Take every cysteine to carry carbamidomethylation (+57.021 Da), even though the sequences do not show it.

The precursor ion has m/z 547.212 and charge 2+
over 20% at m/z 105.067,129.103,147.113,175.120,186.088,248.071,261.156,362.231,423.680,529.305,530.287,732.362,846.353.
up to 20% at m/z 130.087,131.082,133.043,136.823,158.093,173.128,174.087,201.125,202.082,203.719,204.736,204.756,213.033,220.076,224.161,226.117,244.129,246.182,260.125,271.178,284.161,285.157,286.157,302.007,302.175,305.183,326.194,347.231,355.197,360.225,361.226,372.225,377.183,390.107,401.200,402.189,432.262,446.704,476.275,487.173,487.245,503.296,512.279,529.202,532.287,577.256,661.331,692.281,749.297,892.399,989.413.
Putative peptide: SCPGDCNQR
Probability: 98%
Modified residues: only the fixed ones | Elemental formula: C39H64N16O17S2 | Matched intensity: 30% | Species: Homo sapiens | Neutral mass: 1092.409 Da | Order not fixed by the main ion series: S1-C2, C6-Q8
Ions assigned: 175.120 -> y1; 577.256 -> y4; 692.281 -> y5; 749.297 -> y6; 846.353 -> y7; 423.680 -> y7 2+; 248.071 -> b2; 158.093 -> y1-NH3; 220.076 -> a2; 390.107 -> DCN internal; 133.043 -> C(cam) immonium

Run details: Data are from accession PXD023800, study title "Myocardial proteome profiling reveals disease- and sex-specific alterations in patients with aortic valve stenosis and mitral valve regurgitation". The sample material stems from Homo sapiens. Recorded for this sample: run type: pooled QC; method: Q Exactive HF-X, label-free data-dependent acquisition, unfractionated. The protein sample was treated with trypsin for digestion. Fragmentation | HCD.